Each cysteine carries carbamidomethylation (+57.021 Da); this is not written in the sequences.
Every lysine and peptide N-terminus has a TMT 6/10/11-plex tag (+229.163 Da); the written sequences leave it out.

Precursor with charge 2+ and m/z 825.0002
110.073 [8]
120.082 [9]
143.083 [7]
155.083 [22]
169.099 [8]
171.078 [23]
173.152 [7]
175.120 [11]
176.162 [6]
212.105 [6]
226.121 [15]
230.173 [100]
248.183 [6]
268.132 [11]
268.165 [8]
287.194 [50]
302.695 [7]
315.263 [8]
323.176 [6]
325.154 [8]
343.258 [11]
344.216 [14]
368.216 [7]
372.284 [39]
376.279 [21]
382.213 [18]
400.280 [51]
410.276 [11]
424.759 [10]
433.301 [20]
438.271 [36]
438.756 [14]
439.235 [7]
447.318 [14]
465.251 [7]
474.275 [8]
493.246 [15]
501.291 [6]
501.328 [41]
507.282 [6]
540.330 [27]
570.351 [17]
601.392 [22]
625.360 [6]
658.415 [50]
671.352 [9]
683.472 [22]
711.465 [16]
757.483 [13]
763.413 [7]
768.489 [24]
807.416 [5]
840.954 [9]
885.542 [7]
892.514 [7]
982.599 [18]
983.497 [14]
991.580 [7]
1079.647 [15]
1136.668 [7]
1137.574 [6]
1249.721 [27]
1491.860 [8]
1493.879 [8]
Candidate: GLP(ox)GPPGAVGPAGK
Estimated confidence: 0.90
Lower-ranked matches: none
PTMs: oxidation on P3; Chemical formula: C69[13C]8H127N17[15N]2O20; Calculated mass: 1647.9714 Da; Error: +8.8 ppm; Explained intensity: 55%; Protein: Collagen alpha-1(I) chain (Col1a1, P11087); Residues: 588-601; Order taken from the database: G7-A8, P11-A12
Peak labels: 376.28 -> y1 | 433.30 -> y2 | 601.39 -> y4 | 658.42 -> y5 | 757.48 -> y6 | 885.54 -> y8 | 982.60 -> y9 | 1079.65 -> y10 | 540.33 -> y10²⁺ | 1136.67 -> y11 | 1249.72 -> y12 | 625.36 -> y12²⁺ | 287.19 -> b1 | 400.28 -> b2 | 570.35 -> b4 | 892.51 -> b8 | 991.58 -> b9 | 372.28 -> a2 | 226.12 -> PGA internal | 268.13 -> P(ox)GP internal | 323.18 -> PPGA internal | 382.21 -> PGAVG internal | 493.25 -> P(ox)GPPGA internal | 230.17 -> whole tag

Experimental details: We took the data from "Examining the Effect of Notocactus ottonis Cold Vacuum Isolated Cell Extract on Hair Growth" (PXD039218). Sample details: organism: Mus musculus; material: skin; treatment: vehicle (propylene glycol, ethanol, water); time: 1 week; fraction: 4. For digestion, trypsin was used. Instrument: Q Exactive, HCD.